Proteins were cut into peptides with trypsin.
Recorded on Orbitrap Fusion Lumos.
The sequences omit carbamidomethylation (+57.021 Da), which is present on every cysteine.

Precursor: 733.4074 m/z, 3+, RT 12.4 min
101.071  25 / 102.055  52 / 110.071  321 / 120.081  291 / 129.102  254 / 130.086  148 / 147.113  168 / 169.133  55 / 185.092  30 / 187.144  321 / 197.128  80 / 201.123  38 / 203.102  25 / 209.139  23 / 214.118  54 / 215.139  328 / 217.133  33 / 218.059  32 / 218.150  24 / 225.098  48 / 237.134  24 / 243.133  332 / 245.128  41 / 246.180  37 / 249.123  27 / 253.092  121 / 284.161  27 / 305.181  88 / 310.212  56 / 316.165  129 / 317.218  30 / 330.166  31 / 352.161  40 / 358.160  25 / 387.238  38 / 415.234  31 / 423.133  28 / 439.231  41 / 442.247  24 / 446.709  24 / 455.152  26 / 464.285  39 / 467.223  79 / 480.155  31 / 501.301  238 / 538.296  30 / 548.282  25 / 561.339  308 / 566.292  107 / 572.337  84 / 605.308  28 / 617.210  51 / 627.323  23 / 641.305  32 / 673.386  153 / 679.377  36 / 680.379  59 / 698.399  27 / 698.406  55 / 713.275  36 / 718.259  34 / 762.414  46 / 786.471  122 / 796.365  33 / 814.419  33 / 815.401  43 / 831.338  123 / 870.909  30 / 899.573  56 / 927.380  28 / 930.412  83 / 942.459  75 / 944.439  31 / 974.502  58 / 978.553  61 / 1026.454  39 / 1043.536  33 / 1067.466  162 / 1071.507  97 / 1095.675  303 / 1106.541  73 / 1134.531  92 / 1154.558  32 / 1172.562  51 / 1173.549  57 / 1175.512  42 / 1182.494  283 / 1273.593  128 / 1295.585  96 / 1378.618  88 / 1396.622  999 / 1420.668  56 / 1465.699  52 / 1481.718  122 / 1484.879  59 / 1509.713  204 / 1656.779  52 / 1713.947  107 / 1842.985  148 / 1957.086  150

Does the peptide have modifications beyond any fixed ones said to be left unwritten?
No modification to report.

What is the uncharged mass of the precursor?
Multiplying (m/z − 1.00728) by 3 gives a neutral mass of 2197.200 Da.

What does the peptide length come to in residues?
Residue count: 21.

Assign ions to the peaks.
- y1, 147.113
- y2, 218.150
- y3, 305.181
- y5, 501.301
- y6, 572.337
- y7, 673.386
- y8, 786.471
- y11, 1095.675
- y15, 1484.879
- y17, 1713.947
- y18, 1842.985
- b2, 243.133
- y1-H2O, 129.102
- y1-NH3, 130.086
- y2-NH3, 201.123
- a2, 215.139
- int. PVS, 284.161
- int. PVI, 310.212
- immonium E, 102.055
- immonium F, 120.081

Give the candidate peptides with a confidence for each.
LEIENDGGFKPVIITAPVSAK
ID confidence: almost certain
Competing matches: none found